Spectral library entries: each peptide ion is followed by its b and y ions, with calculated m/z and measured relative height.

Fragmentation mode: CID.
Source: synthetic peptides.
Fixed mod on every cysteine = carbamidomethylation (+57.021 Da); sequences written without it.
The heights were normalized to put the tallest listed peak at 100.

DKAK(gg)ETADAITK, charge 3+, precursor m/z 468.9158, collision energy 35
147.1128	5	y1
181.1259	1	y3^2+
244.1292	42	b2
248.1605	16	y2
274.1579	2	y5^2+
279.1557	32	b4^2+
309.6765	7	y6^2+
315.1663	18	b3
343.6770	52	b5^2+
360.2003	33	y7^2+
361.2445	19	y3
394.2009	54	b6^2+
424.7216	69	y8^2+
429.7194	65	b7^2+
432.2816	37	y4
487.2329	18	b8^2+
522.7515	14	b9^2+
545.7906	15	y9^2+
547.3086	100	y5
557.3042	28	b4
579.2935	13	b10^2+
581.3091	40	y10^2+
618.3457	76	y6
629.8173	18	b11^2+
645.3566	37	y11^2+
686.3468	23	b5
719.3934	45	y7
787.3945	4	b6
848.4360	13	y8
858.4316	1	b7

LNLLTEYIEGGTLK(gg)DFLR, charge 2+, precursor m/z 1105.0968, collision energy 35
341.2183	6	b3
435.2714	17	y3
454.3024	4	b4
550.2984	28	y4
555.3501	4	b5
681.8724	2	y11^2+
684.3926	5	b6
763.4041	3	y12^2+
792.4363	34	y5
827.9254	3	y13^2+
830.4512	20	b14^2+
847.4560	15	b7
878.4492	10	y14^2+
887.9647	1	b15^2+
905.5203	22	y6
934.9913	10	y15^2+
960.5400	12	b8
961.4989	8	b16^2+
991.5333	7	y16^2+
1006.5680	22	y7
1018.0410	1	b17^2+
1048.5548	30	y17^2+
1063.5895	43	y8
1089.5826	10	b9
1120.6110	100	y9
1146.6041	4	b10
1203.6256	3	b11
1249.6536	98	y10
1304.6732	3	b12
1362.7375	52	y11
1417.7573	4	b13
1525.8009	42	y12
1654.8435	18	y13
1659.8953	9	b14
1755.8912	22	y14
1774.9221	6	b15
1868.9752	2	y15
1921.9906	2	b16

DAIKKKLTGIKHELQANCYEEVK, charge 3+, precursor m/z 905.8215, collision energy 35
300.1554	3	b3
375.2238	4	y3
428.2504	2	b4
471.2053	2	y7^2+
504.2664	6	y4
534.8424	7	b10^2+
556.3453	16	b5
570.7531	2	y9^2+
598.8899	16	b11^2+
667.3297	20	y5
684.4403	12	b6
691.8165	2	y11^2+
731.9407	47	b13^2+
760.3459	100	y12^2+
788.4827	56	b14^2+
797.5244	23	b7
824.3934	40	y13^2+
827.3604	11	y6
852.5120	61	b15^2+
880.9354	17	y14^2+
888.0305	51	b16^2+
898.5720	8	b8
909.4462	2	y15^2+
941.4033	30	y7
945.0520	16	b17^2+
955.5935	6	b9
959.9700	35	y16^2+
1012.4404	47	y8
1016.5120	54	y17^2+
1025.0673	4	b18^2+
1068.6776	33	b10
1080.5596	86	y18^2+
1106.5990	5	b19^2+
1140.4990	27	y9
1144.6071	88	y19^2+
1171.1202	27	b20^2+
1196.7725	33	b11
1208.6545	20	y20^2+
1235.6416	94	b21^2+
1253.5830	42	y10
1285.1758	50	b22^2+
1333.8314	1	b12
1382.6256	24	y11
1519.6846	10	y12
1575.9581	1	b14
1647.7795	1	y13

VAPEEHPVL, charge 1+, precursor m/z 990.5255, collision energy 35
328.2231	3	y3
465.2820	10	y4
526.2507	2	b5
594.3246	9	y5
663.3097	100	b6
760.3624	6	b7
820.4199	71	y7
859.4308	35	b8
891.4570	3	y8

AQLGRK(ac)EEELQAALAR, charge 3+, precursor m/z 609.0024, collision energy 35
175.1190	2	y1
200.1030	10	b2
246.1561	17	y2
313.1870	6	b3
315.1901	6	y6^2+
359.2401	36	y3
371.7321	8	y7^2+
413.2325	7	b7^2+
430.2773	72	y4
436.2534	1	y8^2+
477.7538	17	b8^2+
500.7747	2	y9^2+
501.3144	91	y5
526.3096	1	b5
542.2751	37	b9^2+
565.2960	2	y10^2+
598.8171	59	b10^2+
629.3729	78	y6
650.3488	1	y11^2+
662.8464	59	b11^2+
696.4152	2	b6
698.3650	100	b12^2+
728.3994	2	y12^2+
733.8835	60	b13^2+
742.4570	16	y7
756.9101	35	y13^2+
790.4255	40	b14^2+
813.4521	32	y14^2+
825.4577	12	b7
871.4996	6	y8
954.5003	5	b8
1000.5422	3	y9
1083.5430	9	b9
1196.6270	6	b10

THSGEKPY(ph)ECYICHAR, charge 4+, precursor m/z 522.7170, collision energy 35
175.1190	1	y1
239.1139	11	b2
246.1561	2	y2
272.1265	3	y4^2+
326.1459	2	b3
328.6685	1	y5^2+
383.1674	8	b4
410.2001	1	y6^2+
451.1702	1	y9^3+
478.1795	2	b11^3+
483.5211	39	y10^3+
490.6973	4	b8^2+
512.2100	8	b5
526.2194	1	y11^3+
543.2456	22	y4
554.7368	1	y8^2+
555.2186	3	b9^2+
588.2407	18	y13^3+
614.9041	1	b14^3+
617.2514	100	y14^3+
635.2339	11	b10^2+
640.3049	4	b6
656.3297	4	y5
662.9377	3	y15^3+
676.2516	1	y9^2+
716.7656	14	b11^2+
724.7780	10	y10^2+
773.3076	2	b12^2+
788.8254	1	y11^2+